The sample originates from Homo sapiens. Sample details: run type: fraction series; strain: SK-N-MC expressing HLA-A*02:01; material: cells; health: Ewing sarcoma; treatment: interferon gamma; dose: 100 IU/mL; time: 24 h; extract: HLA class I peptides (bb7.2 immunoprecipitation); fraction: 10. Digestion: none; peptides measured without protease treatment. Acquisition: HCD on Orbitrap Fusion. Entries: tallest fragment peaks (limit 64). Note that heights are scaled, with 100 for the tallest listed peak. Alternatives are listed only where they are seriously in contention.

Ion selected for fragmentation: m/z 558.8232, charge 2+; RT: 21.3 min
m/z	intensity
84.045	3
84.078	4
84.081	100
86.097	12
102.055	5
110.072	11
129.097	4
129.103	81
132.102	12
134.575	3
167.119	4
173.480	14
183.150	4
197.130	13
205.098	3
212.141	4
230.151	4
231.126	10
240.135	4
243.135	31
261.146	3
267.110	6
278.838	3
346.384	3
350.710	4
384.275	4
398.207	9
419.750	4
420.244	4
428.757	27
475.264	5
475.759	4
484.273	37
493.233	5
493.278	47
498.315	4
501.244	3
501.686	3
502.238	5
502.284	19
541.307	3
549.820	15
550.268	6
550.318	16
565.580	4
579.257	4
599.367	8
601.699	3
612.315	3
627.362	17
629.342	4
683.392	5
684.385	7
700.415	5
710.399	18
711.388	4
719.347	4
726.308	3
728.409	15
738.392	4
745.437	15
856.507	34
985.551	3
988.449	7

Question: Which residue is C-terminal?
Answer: Leucine or isoleucine, written L/I.

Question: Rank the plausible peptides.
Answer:
1) KVRNETKEL [99%]

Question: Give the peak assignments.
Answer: 132.102 y1, 261.146 y2, 384.275 b3, 498.315 b4, 627.362 b5, 728.409 b6, 856.507 b7, 428.757 b7^2, 985.551 b8, 493.278 b8^2, 243.135 y2-H2O, 710.399 b6-H2O, 711.388 b6-NH3, 419.750 b7-H2O^2, 420.244 b7-NH3^2, 484.273 b8-H2O^2, 599.367 a5, 700.415 a6, 549.820 precursor-H2O^2, 550.318 precursor-NH3^2, 212.141 TK-H2O internal, 230.151 TK internal, 501.244 RNET internal, 84.045 Imm-E-H2O, 84.081 Imm-K-NH3, 86.097 Imm-L/I, 102.055 Imm-E

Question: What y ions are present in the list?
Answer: y1 and y2.

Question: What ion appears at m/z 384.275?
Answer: m/z 384.275, ion b3, the first 3 residues (KVR), charge 1+.

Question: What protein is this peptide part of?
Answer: Growth factor receptor-bound protein 10 (GRB10, Q13322), residues 368 to 376.

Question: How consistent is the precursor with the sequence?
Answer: Referenced to the computed m/z of 558.8222, the error is +1.8 ppm.